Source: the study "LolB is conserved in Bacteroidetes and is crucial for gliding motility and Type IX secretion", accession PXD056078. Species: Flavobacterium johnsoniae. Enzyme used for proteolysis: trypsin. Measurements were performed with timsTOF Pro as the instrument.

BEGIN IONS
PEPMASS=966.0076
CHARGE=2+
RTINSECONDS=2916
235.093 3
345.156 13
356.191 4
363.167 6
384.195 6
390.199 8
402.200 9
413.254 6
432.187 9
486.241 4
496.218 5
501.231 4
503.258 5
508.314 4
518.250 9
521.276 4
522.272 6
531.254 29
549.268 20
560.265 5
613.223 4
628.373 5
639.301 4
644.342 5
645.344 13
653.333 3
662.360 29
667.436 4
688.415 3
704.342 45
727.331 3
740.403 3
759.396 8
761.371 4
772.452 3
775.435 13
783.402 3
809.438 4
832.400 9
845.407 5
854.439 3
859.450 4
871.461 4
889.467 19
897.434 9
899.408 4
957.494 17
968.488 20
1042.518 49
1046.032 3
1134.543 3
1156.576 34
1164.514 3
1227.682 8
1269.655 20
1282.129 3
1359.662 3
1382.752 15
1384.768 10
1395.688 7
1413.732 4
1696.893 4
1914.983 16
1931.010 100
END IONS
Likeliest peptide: FSQSVILNPLQWQNEK
Confidence: secure, 99%
Mods: none | Elemental formula: C88H135N23O26 | Theoretical neutral mass: 1929.9949 Da | Error: +3.0 ppm | Explained intensity: 70% | Observed mass: 1930.001 Da | Residues whose order the peaks leave open: F1-S2, S4-V5, P9-L10, N14-K16
Marked peaks: y3 (390.199) | y4 (518.250) | y5 (704.342) | y6 (832.400) | y8 (1042.518) | y9 (1156.576) | y10 (1269.655) | y11 (1382.752) | y14 (1696.893) | b3 (363.167) | b5 (549.268) | b6 (662.360) | b7 (775.435) | b8 (889.467) | b11 (1227.682) | b12 (1413.732) | y4-NH3 (501.231) | b3-H2O (345.156) | b4-H2O (432.187) | b5-H2O (531.254) | b6-H2O (644.342) | b8-H2O (871.461) | a5 (521.276) | precursor-NH3^2+ (957.494) | precursor (1931.010) | int SQSV (402.200)